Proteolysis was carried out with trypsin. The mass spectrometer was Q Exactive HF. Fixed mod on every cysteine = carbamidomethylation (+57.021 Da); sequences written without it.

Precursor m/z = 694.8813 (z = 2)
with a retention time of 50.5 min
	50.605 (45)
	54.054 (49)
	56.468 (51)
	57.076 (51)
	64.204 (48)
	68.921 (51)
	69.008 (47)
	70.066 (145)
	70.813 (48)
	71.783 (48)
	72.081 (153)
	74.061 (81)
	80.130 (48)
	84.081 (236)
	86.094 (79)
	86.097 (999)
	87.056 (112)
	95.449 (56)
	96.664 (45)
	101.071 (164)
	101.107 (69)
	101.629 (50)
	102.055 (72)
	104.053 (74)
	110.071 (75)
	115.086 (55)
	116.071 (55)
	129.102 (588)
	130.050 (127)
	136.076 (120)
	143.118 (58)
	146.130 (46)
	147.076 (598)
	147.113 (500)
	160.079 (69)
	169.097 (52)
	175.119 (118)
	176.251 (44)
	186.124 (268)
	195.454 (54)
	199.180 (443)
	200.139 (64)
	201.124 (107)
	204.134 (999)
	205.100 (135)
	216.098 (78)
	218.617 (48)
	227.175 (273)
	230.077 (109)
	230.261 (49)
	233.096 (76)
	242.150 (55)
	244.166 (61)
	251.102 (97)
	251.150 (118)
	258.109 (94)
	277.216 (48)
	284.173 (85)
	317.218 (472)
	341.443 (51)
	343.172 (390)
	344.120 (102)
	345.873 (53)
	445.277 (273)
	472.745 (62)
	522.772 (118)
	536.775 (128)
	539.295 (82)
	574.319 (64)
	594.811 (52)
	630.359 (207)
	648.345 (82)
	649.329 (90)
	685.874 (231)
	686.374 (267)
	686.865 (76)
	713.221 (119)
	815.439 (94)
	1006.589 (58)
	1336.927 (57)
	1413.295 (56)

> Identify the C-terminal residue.
K, lysine.

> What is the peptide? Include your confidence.
EGRPVYIEQLGK
Assignment confidence: firm, 99%
Other contenders: none

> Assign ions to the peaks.
70.066 Imm-P
72.081 Imm-V
84.081 Imm-K-17
86.097 Imm-L/I
101.071 Imm-Q
101.107 Imm-K
102.055 a1
129.102 y1-18
136.076 Imm-Y
147.113 y1
186.124 y2-18
204.134 y2
242.150 int QL
258.109 int EQ
317.218 y3
343.172 b3
445.277 y4
472.745 b8^2
536.775 b9^2
539.295 b5
574.319 y5
630.359 y11^2
685.874 p-18^2
686.374 p-18^2 iso1
815.439 b7

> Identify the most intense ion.
The peak at m/z 86.097 belongs to Imm-L/I, i.e. the immonium ion of leucine or isoleucine.